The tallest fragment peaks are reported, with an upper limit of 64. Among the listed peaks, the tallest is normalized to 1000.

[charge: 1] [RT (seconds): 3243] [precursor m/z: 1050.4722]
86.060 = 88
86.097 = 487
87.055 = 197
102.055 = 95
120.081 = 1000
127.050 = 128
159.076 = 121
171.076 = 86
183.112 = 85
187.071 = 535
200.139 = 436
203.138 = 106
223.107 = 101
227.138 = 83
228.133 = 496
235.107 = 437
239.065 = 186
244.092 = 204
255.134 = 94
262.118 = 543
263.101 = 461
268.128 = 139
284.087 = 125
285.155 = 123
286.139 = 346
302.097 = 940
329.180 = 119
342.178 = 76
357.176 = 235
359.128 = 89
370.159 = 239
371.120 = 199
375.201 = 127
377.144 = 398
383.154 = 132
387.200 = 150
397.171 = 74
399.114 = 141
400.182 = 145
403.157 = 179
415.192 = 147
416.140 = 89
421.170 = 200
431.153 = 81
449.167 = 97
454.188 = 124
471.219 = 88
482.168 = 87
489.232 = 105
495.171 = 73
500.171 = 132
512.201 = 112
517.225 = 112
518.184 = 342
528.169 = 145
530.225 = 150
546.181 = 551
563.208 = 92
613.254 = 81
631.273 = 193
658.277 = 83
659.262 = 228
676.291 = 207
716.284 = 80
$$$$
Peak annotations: Imm-L/I = 86.10; Imm-N = 87.06; Imm-E = 102.06; Imm-F = 120.08; a2 = 159.08; b2 = 187.07; y2 = 203.14; int. GDA = 244.09; int. NLG = 285.16; int. LGD = 286.14; b3 = 302.10; y4-H2O = 357.18; int. FNL = 375.20; int. DFN = 377.14; int. NLGD = 400.18; a4 = 421.17; b4 = 449.17; b5-NH3 = 546.18; b5 = 563.21; b6-H2O = 658.28; b6-NH3 = 659.26; b6 = 676.29; b7-NH3 = 716.28
Candidate: GEDFNLGDAL 99%
Modified residues: none | Elemental formula: C45H67N11O18 | Calculated mass: 1049.4666 Da | Precursor error: -1.6 ppm | Intensity explained: 49% | Bond coverage: 6 of 9 | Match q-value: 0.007 | Residues the ladder does not order: G1-E2, G7-D8, A9-L10

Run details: Organism of origin: Homo sapiens. Conditions of this sample: material: kidney tumour tissue; clinical group: renal cell carcinoma; extract: HLA class I immunopeptides (W6/32 immunoprecipitation); fraction: 5. Enzyme field: none; sample not digested. Which instrument? Q Exactive HF.